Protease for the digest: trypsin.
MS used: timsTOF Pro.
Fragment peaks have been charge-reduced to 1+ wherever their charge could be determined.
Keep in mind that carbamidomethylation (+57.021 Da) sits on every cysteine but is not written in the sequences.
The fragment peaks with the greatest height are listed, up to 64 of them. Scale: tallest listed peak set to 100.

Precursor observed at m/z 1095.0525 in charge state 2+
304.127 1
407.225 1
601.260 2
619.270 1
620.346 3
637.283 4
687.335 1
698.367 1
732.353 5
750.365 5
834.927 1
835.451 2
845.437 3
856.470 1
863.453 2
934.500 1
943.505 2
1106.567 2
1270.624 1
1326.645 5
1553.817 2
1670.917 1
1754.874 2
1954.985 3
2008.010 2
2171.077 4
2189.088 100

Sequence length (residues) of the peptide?
19 residues in total.

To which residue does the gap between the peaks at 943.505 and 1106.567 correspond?
Gap: 163.062 | Match: tyrosine (Y) | Residue mass: 163.063

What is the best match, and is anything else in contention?
FSSLSDLIGYYSHVSCLLK (prob. 99%)

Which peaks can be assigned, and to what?
y5 (620.346), y7 (856.470), y8 (943.505), y9 (1106.567), y11 (1326.645), y15 (1754.874), y16(2+) (934.500), y17 (1954.985), b6 (637.283), b7 (750.365), b8 (863.453), b3-H2O (304.127), b6-H2O (619.270), b7-H2O (732.353), b8-H2O (845.437), a8 (835.451), p (2189.088)

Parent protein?
Ras GTPase-activating protein 1 (Rasa1, E9PYG6), residues 237 to 255.